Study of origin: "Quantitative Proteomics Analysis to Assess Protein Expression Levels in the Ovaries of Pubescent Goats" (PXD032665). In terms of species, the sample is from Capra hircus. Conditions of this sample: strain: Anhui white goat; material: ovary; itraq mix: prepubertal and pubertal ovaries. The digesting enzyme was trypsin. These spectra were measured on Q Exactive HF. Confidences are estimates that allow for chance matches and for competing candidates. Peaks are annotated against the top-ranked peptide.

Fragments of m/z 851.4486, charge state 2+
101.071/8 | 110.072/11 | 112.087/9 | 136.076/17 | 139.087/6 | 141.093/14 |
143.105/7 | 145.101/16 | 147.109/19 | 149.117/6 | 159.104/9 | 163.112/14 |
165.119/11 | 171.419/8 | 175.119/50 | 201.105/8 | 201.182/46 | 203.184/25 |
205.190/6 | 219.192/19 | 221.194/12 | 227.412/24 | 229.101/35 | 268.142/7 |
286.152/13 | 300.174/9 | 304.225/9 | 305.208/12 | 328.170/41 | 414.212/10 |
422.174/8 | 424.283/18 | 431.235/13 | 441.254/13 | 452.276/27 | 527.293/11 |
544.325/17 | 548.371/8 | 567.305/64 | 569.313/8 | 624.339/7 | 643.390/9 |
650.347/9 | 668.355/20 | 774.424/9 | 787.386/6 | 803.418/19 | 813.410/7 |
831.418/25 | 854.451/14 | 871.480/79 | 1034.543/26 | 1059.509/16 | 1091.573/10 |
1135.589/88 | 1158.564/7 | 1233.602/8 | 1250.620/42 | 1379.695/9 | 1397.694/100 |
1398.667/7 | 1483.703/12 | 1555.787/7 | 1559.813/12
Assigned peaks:
- 101.071: immonium Q
- 112.087: immonium R-NH3
- 136.076: immonium Y
- 175.119: y1+
- 201.105: int(PM-CO)
- 229.101: int(PM)
- 286.152: y2-NH3+
- 328.170: int(PMV)
- 414.212: y4-NH3+
- 424.283: a1+
- 431.235: y4+
- 441.254: int(PMVL)
- 452.276: b1+
- 527.293: y5-NH3+
- 544.325: y5+
- 567.305: b2+
- 569.313: int(PMVLGA)
- 643.390: y6+
- 650.347: b3-H2O+
- 668.355: b3+
- 774.424: y7+
- 803.418: a4+
- 813.410: b4-H2O+
- 831.418: b4+
- 854.451: y8-NH3+
- 871.480: y8+
- 1034.543: y9+
- 1059.509: b6+
- 1135.589: y10+
- 1158.564: b7+
- 1233.602: y11-NH3+
- 1250.620: y11+
Leading candidate: [+304.2054]-FDTYPMVLGAQR
Reliability: 99%
Chemical formula: C70[13C]7H120N19[15N]O21S; Calculated monoisotopic mass: 1700.8863 Da; Mass error: -2.1 ppm; Backbone bonds with an ion: 9 of 11; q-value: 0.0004; From protein: E3 ubiquitin-protein ligase TRIM21 (TRIM21, A0A452FZ00); Species: Capra hircus; Measured neutral mass: 1700.883 Da; Order not fixed by the main ion series: G9-Q11